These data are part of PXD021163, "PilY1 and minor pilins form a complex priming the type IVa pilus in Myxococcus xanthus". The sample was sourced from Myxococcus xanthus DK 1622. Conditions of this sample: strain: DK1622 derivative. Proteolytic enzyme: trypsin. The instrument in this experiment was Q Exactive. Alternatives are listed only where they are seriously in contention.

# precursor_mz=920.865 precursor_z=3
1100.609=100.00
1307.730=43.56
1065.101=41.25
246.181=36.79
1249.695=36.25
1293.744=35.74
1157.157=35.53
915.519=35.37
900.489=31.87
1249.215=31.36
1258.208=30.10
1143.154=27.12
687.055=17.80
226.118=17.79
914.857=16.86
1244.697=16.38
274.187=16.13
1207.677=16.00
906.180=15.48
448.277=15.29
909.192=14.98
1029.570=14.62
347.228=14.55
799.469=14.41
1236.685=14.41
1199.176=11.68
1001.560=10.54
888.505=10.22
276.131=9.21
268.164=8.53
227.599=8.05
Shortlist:
1) GFGTTLGNSLRRVLLSSLQGAAITTVK (prob. 90%)
Modifications: none
Matched intensity: 61%
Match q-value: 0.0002
Protein: DNA-directed RNA polymerase subunit alpha (rpoA, Q1D748)
Observed mass: 2759.573 Da
Fragment assignments: 246.181 = y2, 347.228 = y3, 448.277 = y4, 888.505 = y9, 914.857 = p-H2O+++, 1029.570 = b20++, 1065.101 = b21++, 1100.609 = b22++, 1157.157 = b23++, 1199.176 = b24-NH3++, 1207.677 = b24++, 1249.215 = b25-H2O++, 1249.695 = b25-NH3++, 1258.208 = b25++, 1307.730 = b26++